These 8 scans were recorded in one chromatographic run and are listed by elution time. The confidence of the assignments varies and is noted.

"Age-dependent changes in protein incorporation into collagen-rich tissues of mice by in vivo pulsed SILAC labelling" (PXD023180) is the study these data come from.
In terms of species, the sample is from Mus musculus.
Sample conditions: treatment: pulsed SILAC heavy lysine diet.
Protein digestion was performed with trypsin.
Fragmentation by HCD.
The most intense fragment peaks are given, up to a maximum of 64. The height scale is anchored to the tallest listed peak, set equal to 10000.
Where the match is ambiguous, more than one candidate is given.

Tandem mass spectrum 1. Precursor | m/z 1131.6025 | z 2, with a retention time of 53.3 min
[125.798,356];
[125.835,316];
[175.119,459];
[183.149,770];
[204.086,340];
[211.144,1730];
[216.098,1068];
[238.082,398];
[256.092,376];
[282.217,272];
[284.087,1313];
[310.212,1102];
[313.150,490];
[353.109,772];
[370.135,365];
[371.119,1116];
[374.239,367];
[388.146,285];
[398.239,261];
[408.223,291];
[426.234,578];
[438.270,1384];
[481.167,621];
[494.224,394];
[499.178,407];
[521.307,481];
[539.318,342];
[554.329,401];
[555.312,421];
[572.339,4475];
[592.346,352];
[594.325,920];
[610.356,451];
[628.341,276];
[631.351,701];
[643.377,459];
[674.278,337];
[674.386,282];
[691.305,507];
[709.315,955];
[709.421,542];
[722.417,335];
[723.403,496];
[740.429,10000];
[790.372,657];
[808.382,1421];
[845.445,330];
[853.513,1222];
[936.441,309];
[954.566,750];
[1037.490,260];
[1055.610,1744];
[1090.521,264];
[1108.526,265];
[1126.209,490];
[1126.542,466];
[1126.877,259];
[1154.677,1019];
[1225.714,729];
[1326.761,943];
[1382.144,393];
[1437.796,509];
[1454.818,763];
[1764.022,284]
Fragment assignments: 374.239: y3, 572.339: y5, 643.377: y6, 740.429: y7, 853.513: y8, 954.566: y9, 1055.610: y10, 1154.677: y11, 1225.714: y12, 1326.761: y13, 1454.818: y14, 1764.022: y17, 284.087: b3, 371.119: b4, 499.178: b5, 709.315: b7, 808.382: b8, 936.441: b9, 1037.490: b10, 1108.526: b11, 554.329: y5-H2O, 555.312: y5-NH3, 722.417: y7-H2O, 723.403: y7-NH3, 1437.796: y14-NH3, 353.109: b4-H2O, 481.167: b5-H2O, 691.305: b7-H2O, 790.372: b8-H2O, 1090.521: b11-H2O, 256.092: a3, 183.149: internal-PL-CO, 211.144: internal-PL, 216.098: internal-SQ, 310.212: internal-PLV, 313.150: internal-SQP, 426.234: internal-SQPL, 438.270: internal-QPLV, 539.318: internal-PLVQT, 594.325: internal-PAPTNL, 610.356: internal-PLVQTA
Candidate: N[Ammonia-loss]GESQPLVQTAVTTIPAPTNLK
How sure: 60%
Also possible: NGESQ[Ammonia-loss]PLVQTAVTTIPAPTNLK (10%)

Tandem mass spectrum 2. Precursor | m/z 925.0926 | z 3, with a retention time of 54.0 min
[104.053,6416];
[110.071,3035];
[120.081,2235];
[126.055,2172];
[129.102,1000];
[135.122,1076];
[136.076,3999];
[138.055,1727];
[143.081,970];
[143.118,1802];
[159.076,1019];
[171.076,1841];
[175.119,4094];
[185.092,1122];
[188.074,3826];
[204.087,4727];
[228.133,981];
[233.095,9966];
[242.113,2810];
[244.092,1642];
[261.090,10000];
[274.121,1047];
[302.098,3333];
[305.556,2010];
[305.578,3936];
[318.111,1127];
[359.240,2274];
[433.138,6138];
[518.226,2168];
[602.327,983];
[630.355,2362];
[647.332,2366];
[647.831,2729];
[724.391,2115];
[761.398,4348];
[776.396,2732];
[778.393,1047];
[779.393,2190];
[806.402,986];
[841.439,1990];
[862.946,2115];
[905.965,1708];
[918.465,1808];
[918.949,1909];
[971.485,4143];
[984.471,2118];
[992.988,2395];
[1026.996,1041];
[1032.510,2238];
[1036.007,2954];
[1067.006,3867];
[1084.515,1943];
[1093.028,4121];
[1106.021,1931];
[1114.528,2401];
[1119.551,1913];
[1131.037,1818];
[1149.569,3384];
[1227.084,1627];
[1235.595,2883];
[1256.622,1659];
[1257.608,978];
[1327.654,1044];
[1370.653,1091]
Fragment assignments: 175.119: y1, 359.240: y3, 630.355: y6, 761.398: y7, 1119.551: y10, 1256.622: y11, 1370.653: y12, 806.402: y14++, 862.946: y15++, 992.988: y17++, 1114.528: y19++, 261.090: b2, 318.111: b3, 433.138: b4, 918.949: y16-NH3++, 984.471: y17-NH3++, 1106.021: y19-NH3++, 233.095: a2, 143.081: internal-AA, 228.133: internal-LN, 244.092: internal-NE, 274.121: internal-MAA, 302.098: internal-EGD, 104.053: imm. M, 110.071: imm. H
Candidate: MEGDLNEMEIQLNHSNR[Deamidated]MAAEALR
How sure: 90%
Modifications: citrullination on R17 | Order not fixed by the main ion series: M1-E2, N6-E7, M8-E9, Q11-L12, S15-R17, A19-E21, A22-L23

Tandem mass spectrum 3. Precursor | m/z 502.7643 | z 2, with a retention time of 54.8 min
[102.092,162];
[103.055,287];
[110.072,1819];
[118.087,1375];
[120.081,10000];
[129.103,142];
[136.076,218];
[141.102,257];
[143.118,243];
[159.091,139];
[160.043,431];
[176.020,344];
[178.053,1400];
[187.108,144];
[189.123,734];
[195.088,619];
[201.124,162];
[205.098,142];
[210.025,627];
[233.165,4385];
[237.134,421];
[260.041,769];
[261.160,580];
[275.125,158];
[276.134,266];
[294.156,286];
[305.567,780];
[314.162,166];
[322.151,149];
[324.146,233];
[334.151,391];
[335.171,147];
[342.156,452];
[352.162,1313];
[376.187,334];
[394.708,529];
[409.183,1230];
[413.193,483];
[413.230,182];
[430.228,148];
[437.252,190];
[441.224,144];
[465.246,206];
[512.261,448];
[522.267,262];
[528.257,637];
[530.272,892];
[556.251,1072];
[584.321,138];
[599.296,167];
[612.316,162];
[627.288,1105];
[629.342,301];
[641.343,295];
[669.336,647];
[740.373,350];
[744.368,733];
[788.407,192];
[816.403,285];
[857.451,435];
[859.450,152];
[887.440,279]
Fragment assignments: 118.087: y1, 189.123: y2, 530.272: y5, 629.342: y6, 744.368: y7, 857.451: y8, 261.160: b2, 376.187: b3, 612.316: b5, 669.336: b6, 335.171: b6++, 816.403: b7, 887.440: b8, 233.165: a2, 584.321: a5, 641.343: a6, 788.407: a7, 859.450: a8, 195.088: internal-HG, 205.098: internal-GF, 237.134: internal-VH, 276.134: internal-GFA, 294.156: internal-VHG, 342.156: internal-HGF, 352.162: internal-DVH, 409.183: internal-DVHG, 413.193: internal-HGFA, 441.224: internal-VHGF, 465.246: internal-LDVH, 110.072: imm. H, 120.081: imm. F
Candidate: FLDVHGFAV
How sure: 99%
Modifications: none | Source protein: C-type lectin domain family 3 member A (Clec3a, Q9EPW4) | Termini: one end was not made by the enzyme | Order not fixed by the main ion series: none

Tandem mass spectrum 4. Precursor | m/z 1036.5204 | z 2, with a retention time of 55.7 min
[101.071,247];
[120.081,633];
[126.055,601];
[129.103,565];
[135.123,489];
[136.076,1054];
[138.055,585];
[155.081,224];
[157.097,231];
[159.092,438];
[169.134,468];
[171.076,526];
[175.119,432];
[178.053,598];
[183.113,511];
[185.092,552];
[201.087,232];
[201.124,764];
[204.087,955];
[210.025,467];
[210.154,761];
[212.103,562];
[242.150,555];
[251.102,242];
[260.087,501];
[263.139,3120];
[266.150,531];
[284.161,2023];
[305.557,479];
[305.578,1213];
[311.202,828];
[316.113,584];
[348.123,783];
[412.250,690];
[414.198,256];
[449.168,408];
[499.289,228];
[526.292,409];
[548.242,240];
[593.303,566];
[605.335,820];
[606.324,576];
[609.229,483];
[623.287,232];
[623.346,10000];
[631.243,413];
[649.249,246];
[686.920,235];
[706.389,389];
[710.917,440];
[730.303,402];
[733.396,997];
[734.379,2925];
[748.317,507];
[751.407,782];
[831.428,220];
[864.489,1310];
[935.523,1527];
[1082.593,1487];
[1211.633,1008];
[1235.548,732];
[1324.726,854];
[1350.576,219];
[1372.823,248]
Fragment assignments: 210.154: y2, 311.202: y3, 412.250: y4, 526.292: y5, 623.346: y6, 751.407: y7, 864.489: y8, 935.523: y9, 1082.593: y10, 1211.633: y11, 606.324: y11++, 1324.726: y12, 201.124: b2, 548.242: b5, 748.317: b7, 135.123: y1-H2O, 605.335: y6-H2O, 733.396: y7-H2O, 734.379: y7-NH3, 183.113: b2-H2O, 284.161: b3-H2O, 730.303: b7-H2O, 201.087: internal-AE, 212.103: internal-PN, 242.150: internal-IQ, 316.113: internal-DAE, 348.123: internal-TMD, 414.198: internal-PNTT, 449.168: internal-TTMD, 101.071: imm. Q, 120.081: imm. F
Candidate: VTTMDAELEFAIQPNTTGK[Label:13C(6)]
How sure: 99%
Modifications: a heavy SILAC label on K19 | Order not fixed by the main ion series: V1-T2, T3-D5, A6-E7, G18-K19

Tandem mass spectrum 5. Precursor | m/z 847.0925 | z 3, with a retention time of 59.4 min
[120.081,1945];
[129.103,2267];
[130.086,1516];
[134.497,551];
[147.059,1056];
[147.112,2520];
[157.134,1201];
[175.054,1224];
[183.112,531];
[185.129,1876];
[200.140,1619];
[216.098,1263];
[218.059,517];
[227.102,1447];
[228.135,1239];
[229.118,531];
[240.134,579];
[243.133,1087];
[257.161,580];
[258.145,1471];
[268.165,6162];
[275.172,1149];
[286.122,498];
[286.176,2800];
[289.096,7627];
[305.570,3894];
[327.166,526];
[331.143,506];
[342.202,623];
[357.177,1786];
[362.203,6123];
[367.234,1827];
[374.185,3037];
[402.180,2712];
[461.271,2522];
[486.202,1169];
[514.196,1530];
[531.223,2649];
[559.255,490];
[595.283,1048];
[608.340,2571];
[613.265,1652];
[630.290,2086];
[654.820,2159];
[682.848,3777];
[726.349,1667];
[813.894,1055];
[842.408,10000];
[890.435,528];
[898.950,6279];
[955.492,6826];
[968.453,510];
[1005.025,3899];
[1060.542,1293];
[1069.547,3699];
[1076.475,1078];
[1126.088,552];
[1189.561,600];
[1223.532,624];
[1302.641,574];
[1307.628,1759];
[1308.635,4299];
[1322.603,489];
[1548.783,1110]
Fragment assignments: 147.112: y1, 275.172: y2, 362.203: y3, 461.271: y4, 608.340: y5, 682.848: y12++, 813.894: y14++, 842.408: y15++, 898.950: y16++, 955.492: y17++, 1005.025: y18++, 1069.547: y19++, 1126.088: y20++, 175.054: b2, 289.096: b3, 402.180: b4, 531.223: b5, 630.290: b6, 1060.542: b10, 129.103: y1-H2O, 130.086: y1-NH3, 257.161: y2-H2O, 258.145: y2-NH3, 890.435: y16-NH3++, 514.196: b5-NH3, 613.265: b6-NH3, 726.349: b7-NH3, 147.059: a2, 374.185: a4, 200.140: internal-NL-CO, 216.098: internal-SQ, 218.059: internal-CN, 228.135: internal-NL, 229.118: internal-EV, 243.133: internal-LE, 331.143: internal-CNL, 342.202: internal-LEV, 357.177: internal-NLE, 120.081: imm. F
Candidate: ACNLEVILGFDGSRDQNVFVSQK
How sure: 99%
Modifications: none | Source protein: Collagen alpha-3(VI) chain (Col6a3, E9PWQ3) | Order not fixed by the main ion series: A1-C2, G12-V18

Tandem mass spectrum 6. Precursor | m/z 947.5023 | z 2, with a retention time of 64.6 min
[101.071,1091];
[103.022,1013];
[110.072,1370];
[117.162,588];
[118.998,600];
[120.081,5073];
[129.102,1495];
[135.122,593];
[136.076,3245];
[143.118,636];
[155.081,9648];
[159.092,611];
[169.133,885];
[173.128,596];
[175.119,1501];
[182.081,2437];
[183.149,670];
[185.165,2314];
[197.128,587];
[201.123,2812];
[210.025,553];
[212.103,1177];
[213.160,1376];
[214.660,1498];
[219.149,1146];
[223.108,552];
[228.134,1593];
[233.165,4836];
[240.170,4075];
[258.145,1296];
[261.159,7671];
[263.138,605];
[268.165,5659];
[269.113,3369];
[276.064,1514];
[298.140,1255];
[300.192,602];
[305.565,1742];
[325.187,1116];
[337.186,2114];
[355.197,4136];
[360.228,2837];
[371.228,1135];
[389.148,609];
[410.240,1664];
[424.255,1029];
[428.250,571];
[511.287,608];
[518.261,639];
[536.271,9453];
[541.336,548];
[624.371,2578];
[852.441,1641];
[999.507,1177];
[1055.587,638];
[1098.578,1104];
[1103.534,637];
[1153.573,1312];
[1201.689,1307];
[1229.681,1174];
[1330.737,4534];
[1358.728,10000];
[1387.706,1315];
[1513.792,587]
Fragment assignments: 182.081: y1, 269.113: y2, 536.271: y5, 1387.706: y12, 261.159: b2, 360.228: b3, 1229.681: b10, 1358.728: b11, 518.261: y5-H2O, 233.165: a2, 1201.689: a10, 1330.737: a11, 155.081: internal-PG, 169.133: internal-PV-CO, 173.128: internal-IS-CO, 185.165: internal-LV-CO, 197.128: internal-PV, 201.123: internal-IS, 213.160: internal-LV, 258.145: internal-GIS, 268.165: internal-PGI, 355.197: internal-PGIS, 120.081: imm. F, 136.076: imm. Y
Candidate: FLVFPRPVC[Carbamidomethyl]LEPGISY
How sure: 90%
Modifications: carbamidomethylation on C9 | Source protein: Laminin subunit beta-2 (Lamb2, Q61292) | Termini: one end was not made by the enzyme | Order not fixed by the main ion series: F1-L2, P5-L10, P12-I14

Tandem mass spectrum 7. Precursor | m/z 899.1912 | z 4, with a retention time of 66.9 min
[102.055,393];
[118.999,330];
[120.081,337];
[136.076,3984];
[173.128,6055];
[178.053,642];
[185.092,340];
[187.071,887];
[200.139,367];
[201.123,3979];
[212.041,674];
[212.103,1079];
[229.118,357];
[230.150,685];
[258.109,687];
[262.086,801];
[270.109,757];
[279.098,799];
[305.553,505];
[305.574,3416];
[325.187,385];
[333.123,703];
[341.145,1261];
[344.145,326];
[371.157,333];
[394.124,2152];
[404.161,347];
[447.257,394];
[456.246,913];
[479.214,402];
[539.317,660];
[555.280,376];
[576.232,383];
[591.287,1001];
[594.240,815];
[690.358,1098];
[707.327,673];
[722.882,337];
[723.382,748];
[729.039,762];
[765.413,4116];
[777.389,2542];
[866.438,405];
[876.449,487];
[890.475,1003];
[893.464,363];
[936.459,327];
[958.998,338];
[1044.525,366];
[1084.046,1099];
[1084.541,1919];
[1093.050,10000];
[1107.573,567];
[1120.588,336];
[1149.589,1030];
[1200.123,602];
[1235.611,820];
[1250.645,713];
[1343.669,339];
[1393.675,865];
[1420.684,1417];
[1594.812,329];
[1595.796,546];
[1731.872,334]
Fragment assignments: 539.317: y4, 765.413: y6, 893.464: y7, 1120.588: y9, 1594.812: y13, 1731.872: y14, 866.438: y14++, 1044.525: y18++, 1093.050: y19++, 729.039: y19+++, 1149.589: y20++, 1200.123: y21++, 1250.645: y22++, 1343.669: y24++, 201.123: b2, 479.214: b4, 594.240: b5, 707.327: b6, 876.449: y7-NH3, 1084.046: y19-H2O++, 1084.541: y19-NH3++, 576.232: b5-H2O, 173.128: a2, 187.071: internal-GE, 229.118: internal-DI, 230.150: internal-TK, 258.109: internal-EAG, 270.109: internal-PGD, 279.098: internal-YD, 341.145: internal-PGDA, 344.145: internal-DDI, 394.124: internal-YDD, 456.246: internal-PETK, 591.287: internal-PGDAIH, 102.055: imm. E, 136.076: imm. Y
Candidate: SLYDDIEAGETTLPGDAIHTMIENLQPETKYK selected as M+1
How sure: 99%
Modifications: none | Source protein: Collagen alpha-1(XII) chain (Col12a1, Q60847) | Order not fixed by the main ion series: S1-L2, Y3-D4, E7-A8, G9-E10, G15-I18, T20-E23, N24-L25, P27-E28, T29-K32

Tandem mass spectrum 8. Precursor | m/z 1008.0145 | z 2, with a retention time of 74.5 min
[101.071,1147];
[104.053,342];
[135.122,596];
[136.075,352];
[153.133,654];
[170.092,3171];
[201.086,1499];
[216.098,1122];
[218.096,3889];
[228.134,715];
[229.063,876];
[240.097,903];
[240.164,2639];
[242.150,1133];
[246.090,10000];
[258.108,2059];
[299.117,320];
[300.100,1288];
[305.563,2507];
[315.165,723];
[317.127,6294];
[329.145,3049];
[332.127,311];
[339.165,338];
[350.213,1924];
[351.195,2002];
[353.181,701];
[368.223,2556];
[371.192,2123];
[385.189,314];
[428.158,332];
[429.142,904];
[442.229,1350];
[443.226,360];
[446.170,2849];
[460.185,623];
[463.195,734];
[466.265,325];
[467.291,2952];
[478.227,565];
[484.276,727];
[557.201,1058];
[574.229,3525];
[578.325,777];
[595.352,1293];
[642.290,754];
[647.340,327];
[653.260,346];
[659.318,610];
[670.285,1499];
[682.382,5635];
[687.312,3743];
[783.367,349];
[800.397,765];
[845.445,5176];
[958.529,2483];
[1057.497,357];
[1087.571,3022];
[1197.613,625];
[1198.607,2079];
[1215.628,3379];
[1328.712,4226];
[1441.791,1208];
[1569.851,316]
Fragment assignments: 153.133: y1, 240.164: y2, 368.223: y3, 467.291: y4, 595.352: y5, 682.382: y6, 845.445: y7, 958.529: y8, 1087.571: y9, 1215.628: y10, 1328.712: y11, 1441.791: y12, 1569.851: y13, 246.090: b2, 317.127: b3, 446.170: b4, 574.229: b5, 687.312: b6, 800.397: b7, 1057.497: b9, 135.122: y1-H2O, 350.213: y3-H2O, 351.195: y3-NH3, 578.325: y5-NH3, 1197.613: y10-H2O, 1198.607: y10-NH3, 229.063: b2-NH3, 299.117: b3-H2O, 300.100: b3-NH3, 428.158: b4-H2O, 429.142: b4-NH3, 557.201: b5-NH3, 670.285: b6-NH3, 783.367: b7-NH3, 218.096: a2, 659.318: a6, 201.086: internal-AE, 216.098: internal-SQ, 228.134: internal-QV, 240.097: internal-EQ-H2O, 242.150: internal-QI, 258.108: internal-EQ, 315.165: internal-SQV, 329.145: internal-AEQ, 332.127: internal-MAE, 353.181: internal-EQI-H2O, 371.192: internal-EQI, 442.229: internal-AEQI, 443.226: internal-SQVQ, 460.185: internal-MAEQ, 478.227: internal-YSQV, 484.276: internal-EQII, 101.071: imm. Q, 104.053: imm. M, 136.075: imm. Y
Candidate: NMAEQIIQEIYSQVQSK[Label:13C(6)]
How sure: 99%
Modifications: a heavy SILAC label on K17 | Source protein: Transketolase (Tkt, P40142) | Order not fixed by the main ion series: N1-M2